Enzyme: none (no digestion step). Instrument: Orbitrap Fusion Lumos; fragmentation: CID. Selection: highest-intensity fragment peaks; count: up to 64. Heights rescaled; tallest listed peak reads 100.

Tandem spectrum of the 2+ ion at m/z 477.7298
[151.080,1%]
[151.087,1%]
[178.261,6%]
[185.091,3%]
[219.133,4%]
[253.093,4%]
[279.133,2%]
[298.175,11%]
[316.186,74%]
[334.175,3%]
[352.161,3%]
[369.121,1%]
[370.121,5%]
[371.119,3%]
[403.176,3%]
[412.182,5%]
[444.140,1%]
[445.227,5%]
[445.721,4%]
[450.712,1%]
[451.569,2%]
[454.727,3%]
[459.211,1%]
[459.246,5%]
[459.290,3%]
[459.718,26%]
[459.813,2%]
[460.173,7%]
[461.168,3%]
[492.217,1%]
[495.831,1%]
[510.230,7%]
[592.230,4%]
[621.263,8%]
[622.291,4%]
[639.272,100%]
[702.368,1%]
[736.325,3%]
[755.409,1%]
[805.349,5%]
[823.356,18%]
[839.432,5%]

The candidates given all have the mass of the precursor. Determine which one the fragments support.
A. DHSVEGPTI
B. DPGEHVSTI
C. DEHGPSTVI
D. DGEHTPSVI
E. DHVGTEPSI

E
Count of matched b and y ions: 5 for A, 3 for B, 3 for C, 3 for D and 12 for E.

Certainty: 99%
Matched peaks: internal-PS (185.091) | y2 (219.133) | b2 (253.093) | y3-H2O (298.175) | y3 (316.186) | b3 (352.161) | b8-H2O^2+ (403.176) | b8^2+ (412.182) | y4 (445.227) | b5-H2O (492.217) | b5 (510.230) | b6-H2O (621.263) | b6 (639.272) | y7 (702.368) | b7 (736.325) | b8-H2O (805.349) | b8 (823.356) | y8 (839.432)